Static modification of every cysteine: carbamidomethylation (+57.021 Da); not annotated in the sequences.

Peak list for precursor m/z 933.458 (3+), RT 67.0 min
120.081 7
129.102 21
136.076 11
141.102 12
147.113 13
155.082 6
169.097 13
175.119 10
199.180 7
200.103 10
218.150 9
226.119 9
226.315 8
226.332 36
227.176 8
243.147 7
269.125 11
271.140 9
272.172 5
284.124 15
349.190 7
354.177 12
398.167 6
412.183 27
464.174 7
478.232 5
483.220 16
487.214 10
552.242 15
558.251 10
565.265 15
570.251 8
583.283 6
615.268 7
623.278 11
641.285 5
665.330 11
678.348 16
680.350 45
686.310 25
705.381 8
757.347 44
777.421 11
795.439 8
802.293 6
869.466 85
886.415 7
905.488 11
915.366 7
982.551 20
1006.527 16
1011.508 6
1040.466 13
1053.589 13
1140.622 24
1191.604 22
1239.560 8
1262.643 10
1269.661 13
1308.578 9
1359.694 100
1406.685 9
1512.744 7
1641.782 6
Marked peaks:
| m/z | ion |
|---|---|
| 129.102 | y1-H2O+ |
| 141.102 | int. AP-CO |
| 147.113 | y1+ |
| 155.082 | int. PG |
| 169.097 | int. AP |
| 200.103 | b3+ |
| 218.150 | y2+ |
| 226.119 | int. APG |
| 243.147 | a4+ |
| 271.140 | b4+ |
| 284.124 | int. PGE |
| 349.190 | y3+ |
| 354.177 | int. QAPG |
| 412.183 | int. PGEQ |
| 478.232 | y4+ |
| 483.220 | int. PGEQA |
| 487.214 | b6+ |
| 558.251 | b7+ |
| 565.265 | y5+ |
| 570.251 | int. PGEQAS |
| 583.283 | int. PAGQTQ |
| 678.348 | y6+ |
| 680.350 | y13++ |
| 686.310 | b8+ |
| 757.347 | b9+ |
| 777.421 | y7+ |
| 1006.527 | y9+ |
| 1040.466 | b12+ |
| 1191.604 | y11+ |
| 1239.560 | b14+ |
| 1262.643 | y12+ |
| 1308.578 | b15-H2O+ |
| 1359.694 | y13+ |
Peptide candidates:
1) AAGASEAQAPGEQASLPAGQTQVLSEMAK (confidence 0.99)
Formula: C116H192N34O44S
Explained intensity: 58%
Bond coverage: 19 of 28
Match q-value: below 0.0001
From protein: GOLD domain-containing protein (Tmed8, A0ABK0M1P8)
Residues: 85-113
Observed mass: 2797.352 Da
Order taken from the database: A1-G3, S5-E6, P10-E12, Q13-A14, S15-L16, G19-Q20, T21-Q22

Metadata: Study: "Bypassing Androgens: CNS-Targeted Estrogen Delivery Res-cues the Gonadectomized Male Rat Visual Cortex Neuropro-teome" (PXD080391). The specimen is from Rattus norvegicus. Recorded for this sample: strain: Brown Norway; material: visual cortex; treatment: orchiectomy. Digestion: trypsin. The experiment used Orbitrap Exploris 480 as its mass spectrometer.